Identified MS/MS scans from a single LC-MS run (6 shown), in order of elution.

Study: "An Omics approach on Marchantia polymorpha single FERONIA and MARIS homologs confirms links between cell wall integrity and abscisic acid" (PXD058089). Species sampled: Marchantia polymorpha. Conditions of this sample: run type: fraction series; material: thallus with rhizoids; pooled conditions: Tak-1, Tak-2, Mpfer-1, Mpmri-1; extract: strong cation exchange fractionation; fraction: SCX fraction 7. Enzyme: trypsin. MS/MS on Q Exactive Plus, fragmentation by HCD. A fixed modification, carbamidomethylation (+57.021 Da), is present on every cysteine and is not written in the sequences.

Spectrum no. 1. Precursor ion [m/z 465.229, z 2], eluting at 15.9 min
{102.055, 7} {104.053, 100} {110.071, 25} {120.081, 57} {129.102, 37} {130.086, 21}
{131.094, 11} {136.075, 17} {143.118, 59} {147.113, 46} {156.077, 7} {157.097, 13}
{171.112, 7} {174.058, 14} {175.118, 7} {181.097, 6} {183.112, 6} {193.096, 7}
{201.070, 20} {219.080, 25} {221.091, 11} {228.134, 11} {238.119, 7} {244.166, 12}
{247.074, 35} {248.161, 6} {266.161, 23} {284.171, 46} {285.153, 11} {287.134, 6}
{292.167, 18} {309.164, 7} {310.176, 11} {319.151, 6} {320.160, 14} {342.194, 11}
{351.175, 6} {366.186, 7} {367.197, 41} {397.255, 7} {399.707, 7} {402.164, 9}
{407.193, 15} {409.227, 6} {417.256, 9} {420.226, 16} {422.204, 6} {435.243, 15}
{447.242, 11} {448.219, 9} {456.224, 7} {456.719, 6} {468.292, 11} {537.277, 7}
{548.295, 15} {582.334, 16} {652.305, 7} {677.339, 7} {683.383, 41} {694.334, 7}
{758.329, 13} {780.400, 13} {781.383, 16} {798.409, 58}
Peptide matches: {"MDTNAIHK": 0.99}
Mods: none
From protein: Mitochondrial import receptor subunit TOM7 homolog (Mp_3g23620, A0AAF6B417)
Order not fixed by the main ion series: none
Fragment ions: imm(M) at 104.05, imm(H) at 110.07, y1-H2O at 129.10, y1-NH3 at 130.09, y1 at 147.11, a2 at 219.08, b2 at 247.07, y2-H2O at 266.16, y2 at 284.17, internal TNA at 287.13, y6++ at 342.19, y3 at 397.26, y7++ at 399.71, internal DTNA at 402.16, parent-H2O++ at 456.22, parent-NH3++ at 456.72, y4 at 468.29, y5 at 582.33, y6 at 683.38, y7-H2O at 780.40, y7-NH3 at 781.38, y7 at 798.41

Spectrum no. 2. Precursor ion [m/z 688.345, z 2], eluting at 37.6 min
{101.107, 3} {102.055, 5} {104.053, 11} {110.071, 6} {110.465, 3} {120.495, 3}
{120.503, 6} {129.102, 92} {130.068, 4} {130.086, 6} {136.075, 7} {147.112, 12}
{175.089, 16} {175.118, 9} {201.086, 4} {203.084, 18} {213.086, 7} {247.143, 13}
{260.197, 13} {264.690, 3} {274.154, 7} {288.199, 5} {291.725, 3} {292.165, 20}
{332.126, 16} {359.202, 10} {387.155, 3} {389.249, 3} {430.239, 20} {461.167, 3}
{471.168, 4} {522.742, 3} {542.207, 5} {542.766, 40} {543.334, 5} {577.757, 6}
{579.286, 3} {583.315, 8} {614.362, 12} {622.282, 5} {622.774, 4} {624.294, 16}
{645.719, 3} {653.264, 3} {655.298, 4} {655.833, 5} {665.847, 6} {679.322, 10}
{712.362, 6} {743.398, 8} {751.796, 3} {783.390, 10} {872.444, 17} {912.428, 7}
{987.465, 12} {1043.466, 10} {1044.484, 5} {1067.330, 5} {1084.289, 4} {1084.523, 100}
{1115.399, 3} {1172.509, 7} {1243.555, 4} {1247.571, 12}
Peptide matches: {"KYPDEEAIAPSR": 0.99}
Mods: none
Order not fixed by the main ion series: A7-I8, P10-S11
Fragment ions: a1 at 101.11, imm(E) at 102.06, imm(Y) at 136.08, y1 at 175.12, internal EA at 201.09, internal PD at 213.09, b2-H2O at 274.15, b2 at 292.17, y3 at 359.20, y4 at 430.24, internal PDEE at 471.17, internal PDEEA at 542.21, y10++ at 542.77, y6 at 614.36, y11++ at 624.29, y7 at 743.40, y8 at 872.44, y9 at 987.47, y10 at 1084.52, y11 at 1247.57

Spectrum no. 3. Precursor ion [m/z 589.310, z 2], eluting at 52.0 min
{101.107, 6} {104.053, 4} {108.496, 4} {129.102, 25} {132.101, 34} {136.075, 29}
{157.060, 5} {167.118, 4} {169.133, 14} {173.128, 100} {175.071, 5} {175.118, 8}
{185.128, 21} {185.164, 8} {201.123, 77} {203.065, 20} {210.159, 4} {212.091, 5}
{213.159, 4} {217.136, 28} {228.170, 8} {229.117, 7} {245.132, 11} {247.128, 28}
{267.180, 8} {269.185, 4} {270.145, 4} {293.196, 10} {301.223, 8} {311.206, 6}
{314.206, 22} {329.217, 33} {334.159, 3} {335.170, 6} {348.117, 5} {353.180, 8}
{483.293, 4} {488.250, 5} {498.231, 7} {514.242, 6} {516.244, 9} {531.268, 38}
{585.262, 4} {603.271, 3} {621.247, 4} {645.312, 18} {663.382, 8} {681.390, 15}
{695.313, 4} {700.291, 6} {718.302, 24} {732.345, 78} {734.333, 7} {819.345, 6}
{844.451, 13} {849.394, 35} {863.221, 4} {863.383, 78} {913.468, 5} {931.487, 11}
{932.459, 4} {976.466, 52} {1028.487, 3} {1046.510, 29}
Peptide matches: {"KVTPGPTYSDL": 0.99}
Mods: none
From protein: UTP--glucose-1-phosphate uridylyltransferase (AXG93_267s1180, A0A176VMI2)
Order not fixed by the main ion series: K1-V2, P4-G5, P6-T7
Fragment ions: a1 at 101.11, y1 at 132.10, imm(Y) at 136.08, b2-H2O at 210.16, b2 at 228.17, y2-H2O at 229.12, y2 at 247.13, a3 at 301.22, b3-H2O at 311.21, b3 at 329.22, y3 at 334.16, internal TPGP at 353.18, b5 at 483.29, internal PGPTY at 516.24, internal PGPTYS at 603.27, b7-H2O at 663.38, b7 at 681.39, y7-H2O at 734.33, b8 at 844.45, y8 at 849.39, b9-H2O at 913.47, b9 at 931.49, b10 at 1046.51

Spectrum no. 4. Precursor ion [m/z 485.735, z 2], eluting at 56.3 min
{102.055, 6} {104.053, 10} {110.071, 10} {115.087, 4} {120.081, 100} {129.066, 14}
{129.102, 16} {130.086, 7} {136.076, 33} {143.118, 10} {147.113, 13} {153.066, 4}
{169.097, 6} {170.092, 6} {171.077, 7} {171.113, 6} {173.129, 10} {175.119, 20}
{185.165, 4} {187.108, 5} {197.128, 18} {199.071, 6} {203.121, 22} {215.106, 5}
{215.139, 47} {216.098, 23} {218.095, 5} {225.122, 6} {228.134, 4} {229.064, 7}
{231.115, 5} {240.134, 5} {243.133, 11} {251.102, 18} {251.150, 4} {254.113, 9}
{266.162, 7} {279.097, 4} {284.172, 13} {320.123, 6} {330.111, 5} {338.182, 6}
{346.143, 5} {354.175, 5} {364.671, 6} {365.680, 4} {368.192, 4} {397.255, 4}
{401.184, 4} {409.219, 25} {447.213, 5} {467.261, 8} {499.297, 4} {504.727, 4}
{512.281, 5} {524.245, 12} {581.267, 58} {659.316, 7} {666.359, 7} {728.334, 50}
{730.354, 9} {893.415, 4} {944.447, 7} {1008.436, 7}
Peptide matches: {"ELFGDAYR": 0.99}
Mods: none
Order not fixed by the main ion series: E1-L2
Fragment ions: a1 at 102.06, imm(F) at 120.08, imm(Y) at 136.08, y1 at 175.12, a2 at 215.14, b2-H2O at 225.12, b2 at 243.13, y4-NH3++ at 254.11, internal FGD at 320.12, y2 at 338.18, y6++ at 364.67, y3 at 409.22, y4 at 524.25, y5 at 581.27, y6 at 728.33

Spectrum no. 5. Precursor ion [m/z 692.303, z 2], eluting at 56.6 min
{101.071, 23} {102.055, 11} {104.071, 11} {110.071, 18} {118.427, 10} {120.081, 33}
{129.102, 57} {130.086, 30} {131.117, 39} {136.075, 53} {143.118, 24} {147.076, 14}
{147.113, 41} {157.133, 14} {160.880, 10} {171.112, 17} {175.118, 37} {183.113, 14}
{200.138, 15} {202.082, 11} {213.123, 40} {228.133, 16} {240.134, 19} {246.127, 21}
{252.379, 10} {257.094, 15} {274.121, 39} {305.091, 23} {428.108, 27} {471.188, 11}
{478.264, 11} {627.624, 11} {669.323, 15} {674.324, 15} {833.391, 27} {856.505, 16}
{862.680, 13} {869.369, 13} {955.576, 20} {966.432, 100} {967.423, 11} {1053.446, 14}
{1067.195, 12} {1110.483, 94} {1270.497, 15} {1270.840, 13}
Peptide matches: {"LCGSPSEEYWR": 0.99}
Mods: only the fixed ones
Order not fixed by the main ion series: S6-W10
Fragment ions: imm(E) at 102.06, imm(Y) at 136.08, y1 at 175.12, a2 at 246.13, b2 at 274.12, internal CGS at 305.09, y6 at 869.37, y7 at 966.43, y8 at 1053.45, y9 at 1110.48, y10 at 1270.50

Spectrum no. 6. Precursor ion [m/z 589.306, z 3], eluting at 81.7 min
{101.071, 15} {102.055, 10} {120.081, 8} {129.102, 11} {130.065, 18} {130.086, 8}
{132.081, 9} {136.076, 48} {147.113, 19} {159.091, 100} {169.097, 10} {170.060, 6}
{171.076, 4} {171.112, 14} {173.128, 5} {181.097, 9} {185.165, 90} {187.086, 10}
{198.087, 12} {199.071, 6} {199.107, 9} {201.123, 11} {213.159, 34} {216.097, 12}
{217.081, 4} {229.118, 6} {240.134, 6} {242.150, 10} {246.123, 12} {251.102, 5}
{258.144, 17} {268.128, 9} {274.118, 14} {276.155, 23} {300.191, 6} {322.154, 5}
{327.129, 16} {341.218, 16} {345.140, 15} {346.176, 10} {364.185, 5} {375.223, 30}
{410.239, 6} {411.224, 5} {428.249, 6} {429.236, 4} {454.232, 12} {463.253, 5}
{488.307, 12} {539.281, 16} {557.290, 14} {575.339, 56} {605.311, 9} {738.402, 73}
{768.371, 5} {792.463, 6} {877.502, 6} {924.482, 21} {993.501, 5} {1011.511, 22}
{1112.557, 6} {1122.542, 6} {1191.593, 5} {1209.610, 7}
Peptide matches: {"VIQSEPTSWYSIVEK": 0.99}
Mods: none
Order not fixed by the main ion series: V1-I2
Fragment ions: imm(Q) at 101.07, imm(E) at 102.06, y1-H2O at 129.10, y1-NH3 at 130.09, imm(Y) at 136.08, y1 at 147.11, imm(W) at 159.09, internal PT-CO at 171.11, internal SI-CO at 173.13, internal PT-H2O at 181.10, a2 at 185.17, internal QS-H2O at 198.09, internal SE-H2O at 199.07, internal PT at 199.11, internal SI at 201.12, b2 at 213.16, internal QS at 216.10, internal SE at 217.08, internal VE at 229.12, internal IQ at 242.15, internal SW-CO at 246.12, internal YS at 251.10, y2-H2O at 258.14, internal SW at 274.12, y2 at 276.16, internal SIV at 300.19, internal QSE-H2O at 327.13, b3 at 341.22, internal QSE at 345.14, internal YSI-H2O at 346.18, internal YSI at 364.19, y3 at 375.22, b4-H2O at 410.24, b4-NH3 at 411.22, b4 at 428.25, internal SIVE at 429.24, y7-NH3++ at 454.23, internal YSIV at 463.25, y4 at 488.31, b5-H2O at 539.28, b5 at 557.29, y5 at 575.34, y10++ at 605.31, y6 at 738.40, y13-H2O++ at 768.37, y7 at 924.48, y8-H2O at 993.50, y8 at 1011.51, y9 at 1112.56, y10-H2O at 1191.59, y10 at 1209.61